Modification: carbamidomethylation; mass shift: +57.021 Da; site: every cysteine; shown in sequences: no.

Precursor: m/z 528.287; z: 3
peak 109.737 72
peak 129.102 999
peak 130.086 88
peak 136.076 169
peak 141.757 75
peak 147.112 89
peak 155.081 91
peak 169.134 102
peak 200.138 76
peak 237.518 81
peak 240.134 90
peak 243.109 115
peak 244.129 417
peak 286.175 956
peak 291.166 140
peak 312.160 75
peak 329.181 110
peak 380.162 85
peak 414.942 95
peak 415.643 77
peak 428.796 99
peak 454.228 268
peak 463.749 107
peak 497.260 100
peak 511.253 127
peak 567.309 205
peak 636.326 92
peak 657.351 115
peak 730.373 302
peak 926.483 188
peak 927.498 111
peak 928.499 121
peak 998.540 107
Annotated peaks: [(147.112, "y1"), (291.166, "y3"), (454.228, "y4"), (567.309, "y5"), (730.373, "y6"), (926.483, "y8"), (463.749, "y8²⁺"), (200.138, "b2"), (329.181, "b3"), (657.351, "b6"), (129.102, "y1-H2O"), (130.086, "y1-NH3"), (136.076, "immonium Y")]
Peptide call: AKEEKAPVYIYGSK (high)
Modified residues: none
Chemical formula: C73H115N17O22
Monoisotopic mass: 1581.8403 Da
Share of listed intensity explained: 48%
Cleavages seen: 8 of 13
Source protein: DUF2278 family protein (BATR1942_13790, A0ABM5M0W9)
Residues: 127-140
Species: Bacillus atrophaeus

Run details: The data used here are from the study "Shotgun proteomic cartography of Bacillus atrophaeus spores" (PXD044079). The sample derives from Bacillus atrophaeus ATCC 9372. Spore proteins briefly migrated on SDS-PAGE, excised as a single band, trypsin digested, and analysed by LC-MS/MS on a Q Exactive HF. Sample conditions: strain: ATCC 9372; material: spores; extract: SDS-PAGE single band, trypsin digest. Proteins were cut into peptides with trypsin. Data acquired on Q Exactive HF.